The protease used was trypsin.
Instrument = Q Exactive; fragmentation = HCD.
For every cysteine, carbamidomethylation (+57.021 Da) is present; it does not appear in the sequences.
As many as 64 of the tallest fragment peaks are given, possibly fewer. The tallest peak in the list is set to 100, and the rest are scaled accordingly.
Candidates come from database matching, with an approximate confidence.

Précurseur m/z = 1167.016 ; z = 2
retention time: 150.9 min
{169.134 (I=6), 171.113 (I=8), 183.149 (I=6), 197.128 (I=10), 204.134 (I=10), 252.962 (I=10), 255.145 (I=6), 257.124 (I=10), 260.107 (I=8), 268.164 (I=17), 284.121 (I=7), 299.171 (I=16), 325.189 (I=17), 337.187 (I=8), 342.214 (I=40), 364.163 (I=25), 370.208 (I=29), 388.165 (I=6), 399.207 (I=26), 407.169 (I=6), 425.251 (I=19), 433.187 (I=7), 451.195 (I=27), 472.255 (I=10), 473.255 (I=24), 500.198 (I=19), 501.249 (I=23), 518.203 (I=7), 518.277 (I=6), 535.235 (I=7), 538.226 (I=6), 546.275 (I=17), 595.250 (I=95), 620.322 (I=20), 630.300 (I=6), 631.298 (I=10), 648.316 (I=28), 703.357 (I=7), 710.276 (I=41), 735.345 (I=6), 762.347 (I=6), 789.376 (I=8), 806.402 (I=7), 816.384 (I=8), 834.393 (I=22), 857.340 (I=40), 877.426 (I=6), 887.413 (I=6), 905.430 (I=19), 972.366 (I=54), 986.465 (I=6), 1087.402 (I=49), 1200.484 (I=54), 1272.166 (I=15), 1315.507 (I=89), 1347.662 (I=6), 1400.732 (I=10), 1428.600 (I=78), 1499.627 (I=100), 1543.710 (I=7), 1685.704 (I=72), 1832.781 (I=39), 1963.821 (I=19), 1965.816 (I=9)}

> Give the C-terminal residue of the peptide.
Lysine, written K.

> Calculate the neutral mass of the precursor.
The m/z less the proton mass (1.00728), all multiplied by 2, is 2332.017 Da.

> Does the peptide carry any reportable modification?
None.

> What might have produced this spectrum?
GLAGAMFWALDLDDFDGSSCGK (almost certain, 99%)

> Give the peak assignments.
y2 at 204.134, y3 at 364.163, y4 at 451.195, y5 at 538.226, y6 at 595.250, y7 at 710.276, y8 at 857.340, y9 at 972.366, y10 at 1087.402, y11 at 1200.484, y12 at 1315.507, y13 at 1428.600, y14 at 1499.627, y15 at 1685.704, y16 at 1832.781, y17 at 1963.821, b2 at 171.113, b4 at 299.171, b5 at 370.208, b6 at 501.249, b7 at 648.316, b8 at 834.393, b9 at 905.430, y4-H2O at 433.187, b7-H2O at 630.300, b8-H2O at 816.384, b9-H2O at 887.413, a5 at 342.214, a6 at 473.255, a7 at 620.322, a8 at 806.402, internal GAM at 260.107, internal FWAL at 518.277